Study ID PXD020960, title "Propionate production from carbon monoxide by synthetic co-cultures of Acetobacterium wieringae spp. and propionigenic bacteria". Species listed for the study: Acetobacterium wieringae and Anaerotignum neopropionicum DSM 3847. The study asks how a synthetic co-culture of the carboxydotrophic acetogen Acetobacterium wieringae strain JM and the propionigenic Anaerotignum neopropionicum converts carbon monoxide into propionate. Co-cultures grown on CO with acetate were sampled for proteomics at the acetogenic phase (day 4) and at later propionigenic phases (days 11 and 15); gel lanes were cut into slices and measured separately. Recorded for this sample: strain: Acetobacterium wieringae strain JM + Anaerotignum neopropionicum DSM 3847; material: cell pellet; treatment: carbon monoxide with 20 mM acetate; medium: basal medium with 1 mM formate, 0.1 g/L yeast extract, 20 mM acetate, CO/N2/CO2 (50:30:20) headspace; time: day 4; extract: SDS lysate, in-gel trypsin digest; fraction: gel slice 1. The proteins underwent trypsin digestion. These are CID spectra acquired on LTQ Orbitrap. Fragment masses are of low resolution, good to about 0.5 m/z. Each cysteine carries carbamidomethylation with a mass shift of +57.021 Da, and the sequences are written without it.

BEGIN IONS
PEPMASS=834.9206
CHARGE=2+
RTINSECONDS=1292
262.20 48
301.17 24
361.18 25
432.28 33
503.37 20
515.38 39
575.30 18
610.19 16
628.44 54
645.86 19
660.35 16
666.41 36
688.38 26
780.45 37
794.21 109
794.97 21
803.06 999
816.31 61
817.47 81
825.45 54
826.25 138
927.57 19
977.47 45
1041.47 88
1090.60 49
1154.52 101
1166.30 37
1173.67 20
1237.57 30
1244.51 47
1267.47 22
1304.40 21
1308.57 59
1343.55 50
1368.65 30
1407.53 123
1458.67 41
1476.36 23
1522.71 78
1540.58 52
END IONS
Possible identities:
#1 KGDTILNM[+15.9949]NYAAVDK	0.99
Monoisotopic mass: 1667.8189 Da | Matched intensity: 34% | Backbone bonds with an ion: 11 of 14 | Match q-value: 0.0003 | Protein's organism: Anaerotignum neopropionicum | Order not shown by the fragments: G2-D3, N7-M8, D14-K15
Peak annotations:
826.25: precursor-H2O 2+
1407.53: b13
1154.52: y10
1041.47: y9
1308.57: b12
628.44: b6
1540.58: y14
262.20: y2
515.38: b5
780.45: y7
666.41: y6
432.28: y4
1237.57: b11
1368.65: y12
361.18: y3
301.17: b3
1267.47: y11
503.37: y5